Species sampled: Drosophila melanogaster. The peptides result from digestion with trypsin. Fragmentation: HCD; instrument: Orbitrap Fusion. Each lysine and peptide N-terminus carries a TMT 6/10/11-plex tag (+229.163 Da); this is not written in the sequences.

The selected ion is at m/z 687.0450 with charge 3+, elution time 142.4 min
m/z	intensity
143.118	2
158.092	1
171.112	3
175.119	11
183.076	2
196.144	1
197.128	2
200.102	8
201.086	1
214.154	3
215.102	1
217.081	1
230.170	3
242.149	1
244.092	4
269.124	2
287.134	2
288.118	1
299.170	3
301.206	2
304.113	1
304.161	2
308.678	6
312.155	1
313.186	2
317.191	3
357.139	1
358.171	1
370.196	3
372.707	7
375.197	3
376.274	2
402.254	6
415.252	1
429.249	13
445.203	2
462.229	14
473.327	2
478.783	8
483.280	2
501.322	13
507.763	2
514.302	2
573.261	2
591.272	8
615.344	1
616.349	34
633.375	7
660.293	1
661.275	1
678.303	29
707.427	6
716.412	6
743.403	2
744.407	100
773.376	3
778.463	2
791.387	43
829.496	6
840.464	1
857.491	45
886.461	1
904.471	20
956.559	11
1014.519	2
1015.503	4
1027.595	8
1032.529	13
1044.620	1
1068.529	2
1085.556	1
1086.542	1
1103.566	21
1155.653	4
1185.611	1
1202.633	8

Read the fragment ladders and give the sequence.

With m/z 687.0450 and charge 3+, the precursor has a neutral mass of 2058.113 Da.

The y series goes from the C-terminus, and its starting value is water plus a proton (19.018):
y1 175.119: +156.101 = R
y2 304.161: +129.042 = E
y3 375.197: +71.036 = A
y4 462.229: +87.032 = S
y5 591.272: +129.043 = E
y6 678.303: +87.031 = S
y7 791.387: +113.084 = L/I
y8 904.471: +113.084 = L/I
y9 1032.529: +128.058 = Q
y10 1103.566: +71.037 = A
y11 1202.633: +99.067 = V
From the last y ion up to MH+: 856.49 = an unread stretch

b series, N-terminal end first, starting from the mass of a proton (1.007):
b1 301.206: +300.199 = A with the terminal +229.16
b2 402.254: +101.048 = T
b3 501.322: +99.068 = V
b4 616.349: +115.027 = D
b5 744.407: +128.058 = Q
b6 857.491: +113.084 = L/I
b7 956.559: +99.068 = V
b8 1027.595: +71.036 = A
b9 1155.653: +128.058 = Q

ATVDQIVAQILSESAER, calculated mass 2058.116 Da, is the peptide that was matched. Caveat: nothing in these steps tells L from I.

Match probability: 0.99
Explained peaks: 143.118 int. VA-CO, 158.092 y1-NH3, 171.112 int. VA, 175.119 y1, 183.076 int. AE-H2O, 200.102 int. AQ, 201.086 int. AE, 214.154 int. QI-CO, 215.102 int. VD, 217.081 int. SE, 230.170 cleaved tag, 242.149 int. QI, 244.092 int. DQ, 287.134 y2-NH3, 288.118 int. ESA, 299.170 int. VAQ, 301.206 b1, 304.113 int. SES, 304.161 y2, 313.186 int. AQI, 358.171 y3-NH3, 375.197 y3, 402.254 b2, 445.203 y4-NH3, 462.229 y4, 473.327 a3, 501.322 b3, 507.763 y9-H2O++, 573.261 y5-H2O, 591.272 y5, 616.349 b4, 660.293 y6-H2O, 661.275 y6-NH3, 678.303 y6, 716.412 a5, 744.407 b5, 773.376 y7-H2O, 791.387 y7, 829.496 a6, 840.464 b6-NH3, 857.491 b6, 886.461 y8-H2O, 904.471 y8, 956.559 b7, 1014.519 y9-H2O, 1015.503 y9-NH3, 1027.595 b8, 1032.529 y9, 1085.556 y10-H2O, 1086.542 y10-NH3, 1103.566 y10, 1155.653 b9, 1185.611 y11-NH3, 1202.633 y11